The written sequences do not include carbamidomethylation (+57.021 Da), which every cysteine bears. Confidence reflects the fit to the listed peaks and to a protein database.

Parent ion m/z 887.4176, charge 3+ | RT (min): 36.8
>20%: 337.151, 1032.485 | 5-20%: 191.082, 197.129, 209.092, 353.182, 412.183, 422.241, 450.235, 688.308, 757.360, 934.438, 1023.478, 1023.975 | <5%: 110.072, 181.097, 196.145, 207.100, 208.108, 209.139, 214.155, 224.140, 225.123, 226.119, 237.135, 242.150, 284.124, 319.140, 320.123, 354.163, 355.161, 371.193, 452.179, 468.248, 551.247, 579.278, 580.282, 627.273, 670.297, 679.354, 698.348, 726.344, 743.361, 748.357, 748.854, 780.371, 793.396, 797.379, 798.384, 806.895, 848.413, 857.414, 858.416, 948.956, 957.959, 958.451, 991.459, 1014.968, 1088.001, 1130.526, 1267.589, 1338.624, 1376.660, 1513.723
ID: EPQLEPGEQSQVAHGTNGIHVTGGSM
Match confidence: probable, 90%
Mods: none
Molecular formula: C110H174N34O41S
Mass error: +0.5 ppm
Share of listed intensity explained: 71%
Source protein: Tumor necrosis factor receptor superfamily member 3 (LTBR, P36941)
Location: 330-355
Order taken from the database: E1-Q3, P6-V12, G15-N17, G18-I19, T22-M26
Peak assignments: y5 452.179; y6 551.247; y7 688.308; y9 858.416; y12 1130.526; y13 1267.589; y14 1338.624; y21^2 1032.485; b3 355.161; b4 468.248; y7-H2O 670.297; y21-H2O^2 1023.478; y21-NH3^2 1023.975; y22-H2O^2 1088.001; b2-H2O 209.092; b3-H2O 337.151; b4-H2O 450.235; b5-H2O 579.278; b14-NH3^2 757.360; int HV-CO 209.139; int QL-CO 214.155; int PQ 226.119; int HV 237.135; int QL 242.150; int EPG 284.124; int QLE-H2O 353.182; int QLE 371.193; int PGEQ 412.183; int PGEQSQ 627.273; imm(H) 110.072

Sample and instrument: The sample under study is from Homo sapiens. MS2 fragmentation method: HCD.